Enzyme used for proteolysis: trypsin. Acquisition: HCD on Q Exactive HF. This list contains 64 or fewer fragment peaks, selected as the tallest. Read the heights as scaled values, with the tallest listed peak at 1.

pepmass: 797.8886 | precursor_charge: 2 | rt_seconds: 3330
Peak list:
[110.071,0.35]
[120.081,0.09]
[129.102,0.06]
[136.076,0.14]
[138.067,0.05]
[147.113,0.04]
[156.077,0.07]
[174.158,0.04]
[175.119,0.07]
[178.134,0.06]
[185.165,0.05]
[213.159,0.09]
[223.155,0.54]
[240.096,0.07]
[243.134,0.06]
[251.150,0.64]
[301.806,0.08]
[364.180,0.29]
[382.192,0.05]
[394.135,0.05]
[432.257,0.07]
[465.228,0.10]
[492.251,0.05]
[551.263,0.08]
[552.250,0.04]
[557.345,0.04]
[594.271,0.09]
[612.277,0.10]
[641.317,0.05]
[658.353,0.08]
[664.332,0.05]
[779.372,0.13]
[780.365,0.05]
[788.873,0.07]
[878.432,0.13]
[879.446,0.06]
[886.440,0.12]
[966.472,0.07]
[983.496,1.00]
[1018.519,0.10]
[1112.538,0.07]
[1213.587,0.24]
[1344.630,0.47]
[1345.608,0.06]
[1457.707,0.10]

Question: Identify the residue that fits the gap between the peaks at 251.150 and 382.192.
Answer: The step is 131.042; methionine (M) has residue mass 131.040 and matches it.

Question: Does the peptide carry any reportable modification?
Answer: No, none.

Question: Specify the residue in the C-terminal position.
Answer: Residue: arginine (R).

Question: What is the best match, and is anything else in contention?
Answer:
- HLMTEPPMPEVSAR, probability 0.99

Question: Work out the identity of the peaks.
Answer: {"110.071": "imm(H)", "175.119": "y1+", "223.155": "a2+", "251.150": "b2+", "364.180": "b3-H2O+", "382.192": "b3+", "432.257": "y4+", "465.228": "b4-H2O+", "492.251": "y9++", "552.250": "int PPMPE", "594.271": "b5-H2O+", "612.277": "b5+", "641.317": "y6-NH3+", "658.353": "y6+", "788.873": "parent-H2O++", "886.440": "y8+", "966.472": "y9-NH3+", "983.496": "y9+", "1112.538": "y10+", "1213.587": "y11+", "1344.630": "y12+", "1457.707": "y13+"}

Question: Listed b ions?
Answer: b2, b3 and b5.

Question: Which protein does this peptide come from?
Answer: Protein PTHB1 (Bbs9, Q811G0, Mus musculus), residues 867 to 880.

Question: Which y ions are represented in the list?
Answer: y1, y4, y6, y8, y9, y10, y11, y12 and y13.